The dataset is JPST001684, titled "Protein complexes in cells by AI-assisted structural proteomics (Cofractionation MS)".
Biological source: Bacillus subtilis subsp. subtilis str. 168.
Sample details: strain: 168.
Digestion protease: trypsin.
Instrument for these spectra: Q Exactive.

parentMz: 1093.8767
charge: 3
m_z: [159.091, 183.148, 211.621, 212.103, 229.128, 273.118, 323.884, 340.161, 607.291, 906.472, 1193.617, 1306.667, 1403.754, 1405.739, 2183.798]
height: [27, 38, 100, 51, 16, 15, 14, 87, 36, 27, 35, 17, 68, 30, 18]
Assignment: QYWM[Oxidation]ELLDAVTGNPNQPLSSLSLVTETEK 60%
Observed mass: 3278.608 Da
Assignments: y5 at 607.291; y8 +SLV at 906.472; y11 +SSL at 1193.617; y13 +PL at 1403.754; internal TGN at 273.118; internal PNQ at 340.161; W immonium at 159.091